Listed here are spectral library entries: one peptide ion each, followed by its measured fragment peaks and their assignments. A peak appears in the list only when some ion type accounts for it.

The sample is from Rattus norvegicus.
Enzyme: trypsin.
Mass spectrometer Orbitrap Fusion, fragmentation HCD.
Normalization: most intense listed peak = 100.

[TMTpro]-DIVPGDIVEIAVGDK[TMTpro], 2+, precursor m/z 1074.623
229.118 ... 2% (internal-DI)
270.108 ... 18% (internal-PGD)
305.214 ... 13% (tag ion)
342.202 ... 3% (internal-IVE)
369.176 ... 2% (internal-VPGD)
383.192 ... 13% (internal-PGDI)
413.239 ... 2% (internal-VEIA)
420.241 ... 97% (b1)
451.320 ... 46% (y1)
482.261 ... 10% (internal-PGDIV)
505.330 ... 16% (a2)
533.325 ... 92% (b2)
566.346 ... 8% (y2)
604.398 ... 17% (a3)
611.303 ... 15% (internal-PGDIVE)
623.368 ... 40% (y3)
632.393 ... 100% (b3)
722.436 ... 18% (y4)
793.473 ... 24% (y5)
901.494 ... 16% (b6)
906.556 ... 9% (y6)
1014.578 ... 7% (b7)
1035.600 ... 6% (y7)
1113.645 ... 5% (b8)
1114.649 ... 5% (b8 isotope)
1134.666 ... 3% (y8)
1135.671 ... 3% (y8 isotope)
1242.688 ... 6% (b9)
1243.692 ... 9% (b9 isotope)
1247.753 ... 2% (y9)
1355.775 ... 2% (b10)
1356.780 ... 2% (b10 isotope)
1426.808 ... 2% (b11)
1516.851 ... 5% (y12)
ID confidence: 99%